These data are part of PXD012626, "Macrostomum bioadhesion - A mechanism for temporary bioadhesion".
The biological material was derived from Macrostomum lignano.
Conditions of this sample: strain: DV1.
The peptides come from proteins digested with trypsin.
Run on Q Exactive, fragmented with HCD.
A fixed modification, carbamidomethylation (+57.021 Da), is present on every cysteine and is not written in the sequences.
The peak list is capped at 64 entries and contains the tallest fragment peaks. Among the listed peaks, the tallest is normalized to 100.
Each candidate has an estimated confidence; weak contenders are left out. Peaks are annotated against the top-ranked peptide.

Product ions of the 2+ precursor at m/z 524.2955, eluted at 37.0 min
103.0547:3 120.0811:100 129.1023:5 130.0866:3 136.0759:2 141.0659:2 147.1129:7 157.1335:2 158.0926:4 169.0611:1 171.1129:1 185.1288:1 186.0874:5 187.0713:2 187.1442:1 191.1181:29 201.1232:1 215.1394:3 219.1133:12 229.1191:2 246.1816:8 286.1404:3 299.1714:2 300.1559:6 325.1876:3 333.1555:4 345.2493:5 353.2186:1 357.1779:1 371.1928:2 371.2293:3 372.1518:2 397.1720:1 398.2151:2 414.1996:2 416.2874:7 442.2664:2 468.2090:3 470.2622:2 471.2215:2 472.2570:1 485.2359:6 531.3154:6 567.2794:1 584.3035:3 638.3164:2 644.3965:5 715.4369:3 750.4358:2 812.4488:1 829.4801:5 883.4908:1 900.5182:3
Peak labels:
  147.1129 y1 +K
  246.1816 y2 +V
  345.2493 y3 +V
  416.2874 y4 +A
  531.3154 y5 +D
  644.3965 y6 +L
  715.4369 y7 +A
  829.4801 y8 +N
  900.5182 y9 +A
  219.1133 b2 +FA
  333.1555 b3 +N
  129.1023 y1-H2O
  130.0866 y1-NH3
  812.4488 y8-NH3
  883.4908 y9-NH3
  191.1181 a2
  157.1335 int(AL-CO)
  158.0926 int(AN-CO)
  171.1129 int(AV)
  185.1288 int(AL)
  186.0874 int(AN)
  187.0713 int(DA)
  201.1232 int(LD-CO)
  229.1191 int(LD)
  286.1404 int(DAV)
  299.1714 int(NAL)
  300.1559 int(ALD)
  371.1928 int(ALDA)
  414.1996 int(NALD)
  120.0811 imm F
Candidate: FANALDAVVK (confidence 99%)
Calculated monoisotopic mass: 1046.5760 Da | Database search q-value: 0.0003 | Neutral mass: 1046.576 Da | Residues whose order the peaks leave open: none